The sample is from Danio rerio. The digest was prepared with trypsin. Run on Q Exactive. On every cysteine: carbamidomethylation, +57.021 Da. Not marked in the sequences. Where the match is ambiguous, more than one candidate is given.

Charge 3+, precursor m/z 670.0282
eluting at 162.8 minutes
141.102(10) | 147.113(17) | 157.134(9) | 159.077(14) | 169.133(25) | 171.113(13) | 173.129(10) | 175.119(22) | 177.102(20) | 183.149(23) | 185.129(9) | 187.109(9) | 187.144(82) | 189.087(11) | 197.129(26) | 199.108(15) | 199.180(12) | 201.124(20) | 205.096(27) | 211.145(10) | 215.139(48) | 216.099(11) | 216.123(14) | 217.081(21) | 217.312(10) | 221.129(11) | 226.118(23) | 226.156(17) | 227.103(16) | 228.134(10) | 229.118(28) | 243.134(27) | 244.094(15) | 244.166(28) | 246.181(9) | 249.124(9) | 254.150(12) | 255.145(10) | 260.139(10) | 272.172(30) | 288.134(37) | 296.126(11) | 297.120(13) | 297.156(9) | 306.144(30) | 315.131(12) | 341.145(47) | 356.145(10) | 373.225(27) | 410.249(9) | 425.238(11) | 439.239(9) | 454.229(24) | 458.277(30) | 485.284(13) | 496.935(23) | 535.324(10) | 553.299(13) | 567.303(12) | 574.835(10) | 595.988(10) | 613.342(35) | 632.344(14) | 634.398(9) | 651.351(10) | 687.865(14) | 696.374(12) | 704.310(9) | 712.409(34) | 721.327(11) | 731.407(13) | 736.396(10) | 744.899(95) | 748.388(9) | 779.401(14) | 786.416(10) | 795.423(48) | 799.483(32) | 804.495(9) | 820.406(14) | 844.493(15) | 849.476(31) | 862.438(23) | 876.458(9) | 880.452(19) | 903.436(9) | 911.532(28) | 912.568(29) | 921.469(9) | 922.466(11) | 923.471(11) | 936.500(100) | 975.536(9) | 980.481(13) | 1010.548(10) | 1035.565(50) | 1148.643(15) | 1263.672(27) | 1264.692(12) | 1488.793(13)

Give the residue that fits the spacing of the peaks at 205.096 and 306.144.
The spacing comes out at 101.048. That corresponds to threonine (T), residue mass 101.048.

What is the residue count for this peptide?
18 residues in total.

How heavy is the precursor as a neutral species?
A neutral mass of 2007.063 Da follows from (m/z − 1.00728) × 3.

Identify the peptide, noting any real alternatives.
FGTITPQDLVSHVQNVPR (confident, 99%)

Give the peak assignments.
y1 at 175.119, a2 at 177.102, b2 at 205.096, y2-NH3 at 255.145, y2 at 272.172, b3-H2O at 288.134, b3 at 306.144, int PQD at 341.145, y7^2 at 425.238, int PQDL at 454.229, y4 at 485.284, int PQDLV at 553.299, y10^2 at 574.835, y5 at 613.342, y11^2 at 632.344, y12-NH3^2 at 687.865, y12^2 at 696.374, y6 at 712.409, y13^2 at 744.899, y14-H2O^2 at 786.416, y14^2 at 795.423, y7 at 849.476, y8 at 936.500, y9 at 1035.565, y10 at 1148.643, y11 at 1263.672, y13 at 1488.793